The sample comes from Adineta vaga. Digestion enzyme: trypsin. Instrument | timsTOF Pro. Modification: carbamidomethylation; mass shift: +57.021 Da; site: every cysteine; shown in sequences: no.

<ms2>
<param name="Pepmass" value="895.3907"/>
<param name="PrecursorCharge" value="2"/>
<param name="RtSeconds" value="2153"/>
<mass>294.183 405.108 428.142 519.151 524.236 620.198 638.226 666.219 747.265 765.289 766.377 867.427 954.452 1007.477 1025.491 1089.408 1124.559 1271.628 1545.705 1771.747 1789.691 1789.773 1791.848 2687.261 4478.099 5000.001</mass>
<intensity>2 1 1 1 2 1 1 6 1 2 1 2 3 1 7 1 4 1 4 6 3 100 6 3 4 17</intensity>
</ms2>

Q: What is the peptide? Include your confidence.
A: DECNFVASTNKDDFK - 0.99

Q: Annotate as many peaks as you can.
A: y(2) = 294.18, y(4) = 524.24, y(6) = 766.38, y(7) = 867.43, y(8) = 954.45, y(9) = 1025.49, y(10) = 1124.56, y(11) = 1271.63, y(13) = 1545.71, b(3) = 405.11, b(4) = 519.15, b(5) = 666.22, b(6) = 765.29, y(9)-H2O = 1007.48, a(5) = 638.23, precursor = 1789.77

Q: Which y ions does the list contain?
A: y2, y4, y6, y7, y8, y9, y10, y11 and y13.

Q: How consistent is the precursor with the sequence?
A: With a calculated m/z of 895.3885, the error comes to +2.4 ppm.

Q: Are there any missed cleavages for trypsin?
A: Missed after K11; count 1.

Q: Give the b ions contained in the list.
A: b3, b4, b5 and b6.